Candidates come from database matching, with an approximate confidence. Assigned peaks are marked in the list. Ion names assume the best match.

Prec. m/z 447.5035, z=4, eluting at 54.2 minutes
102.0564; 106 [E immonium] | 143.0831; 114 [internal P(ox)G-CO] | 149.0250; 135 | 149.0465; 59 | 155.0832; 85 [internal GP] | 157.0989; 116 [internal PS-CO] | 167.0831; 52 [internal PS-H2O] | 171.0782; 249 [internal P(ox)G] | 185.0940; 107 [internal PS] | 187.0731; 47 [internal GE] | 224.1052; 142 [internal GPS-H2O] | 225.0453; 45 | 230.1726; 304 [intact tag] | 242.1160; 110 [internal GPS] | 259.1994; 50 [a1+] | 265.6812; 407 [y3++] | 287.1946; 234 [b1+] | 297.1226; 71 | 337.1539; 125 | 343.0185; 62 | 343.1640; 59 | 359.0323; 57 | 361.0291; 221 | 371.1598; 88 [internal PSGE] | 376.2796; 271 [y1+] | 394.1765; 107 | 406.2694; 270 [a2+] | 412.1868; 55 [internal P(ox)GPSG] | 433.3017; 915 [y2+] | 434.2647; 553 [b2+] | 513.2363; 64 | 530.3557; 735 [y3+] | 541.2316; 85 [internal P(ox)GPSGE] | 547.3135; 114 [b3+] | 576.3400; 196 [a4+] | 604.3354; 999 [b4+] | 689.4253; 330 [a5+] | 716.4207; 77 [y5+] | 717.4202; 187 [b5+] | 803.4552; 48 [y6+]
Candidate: (tmt)-GFP(ox)GLP(ox)GPSGEPGK(tmt)
Match confidence: likely
Measured neutral mass: 1785.985 Da

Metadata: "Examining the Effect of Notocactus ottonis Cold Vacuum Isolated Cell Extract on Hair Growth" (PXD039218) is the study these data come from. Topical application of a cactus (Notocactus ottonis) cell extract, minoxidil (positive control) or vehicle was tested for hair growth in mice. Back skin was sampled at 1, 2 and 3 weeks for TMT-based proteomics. Sample details: organism: Mus musculus; material: skin; treatment: vehicle (propylene glycol, ethanol, water); time: 1 week; fraction: 4. Proteolytic enzyme: trypsin. MS instrument: Q Exactive | fragmentation: HCD.